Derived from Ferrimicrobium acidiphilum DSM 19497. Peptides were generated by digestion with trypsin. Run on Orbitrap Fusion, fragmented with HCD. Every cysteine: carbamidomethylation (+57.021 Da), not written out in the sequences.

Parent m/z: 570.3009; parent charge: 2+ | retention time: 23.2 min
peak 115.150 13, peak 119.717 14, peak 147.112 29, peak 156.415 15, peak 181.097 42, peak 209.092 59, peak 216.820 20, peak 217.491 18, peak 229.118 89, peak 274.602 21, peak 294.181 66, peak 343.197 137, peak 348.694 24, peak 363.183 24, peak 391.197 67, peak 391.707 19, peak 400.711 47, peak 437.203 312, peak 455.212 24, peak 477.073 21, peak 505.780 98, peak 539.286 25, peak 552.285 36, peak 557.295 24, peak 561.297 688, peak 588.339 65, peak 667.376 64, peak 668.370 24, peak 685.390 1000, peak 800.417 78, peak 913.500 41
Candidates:
1. EPIDPPKSEK, 99%
Mods: none | Chemical formula: C50H82N12O18 | Calculated monoisotopic mass: 1138.5870 Da | Precursor error: +0.2 ppm | Backbone bonds with an ion: 7 of 9 | Taxon: Ferrimicrobium acidiphilum | Precursor neutral mass: 1138.587 Da | Order not shown by the fragments: P6-K7, S8-E9
Peaks accounted for:
peak 115.150 13 <unknown>, peak 119.717 14 <unknown>, peak 147.112 29 <y1>, peak 156.415 15 <unknown>, peak 181.097 42 <unknown>, peak 209.092 59 <b2-H2O>, peak 216.820 20 <unknown>, peak 217.491 18 <unknown>, peak 229.118 89 <internal ID>, peak 274.602 21 <unknown>, peak 294.181 66 <unknown>, peak 343.197 137 <y6++>, peak 348.694 24 <unknown>, peak 363.183 24 <y3>, peak 391.197 67 <unknown>, peak 391.707 19 <y7-H2O++>, peak 400.711 47 <y7++>, peak 437.203 312 <b4-H2O>, peak 455.212 24 <b4>, peak 477.073 21 <unknown>, peak 505.780 98 <y9++>, peak 539.286 25 <internal PPKSE>, peak 552.285 36 <unknown>, peak 557.295 24 <unknown>, peak 561.297 688 <prec-H2O++>, peak 588.339 65 <y5>, peak 667.376 64 <y6-H2O>, peak 668.370 24 <y6-NH3>, peak 685.390 1000 <y6>, peak 800.417 78 <y7>, peak 913.500 41 <y8>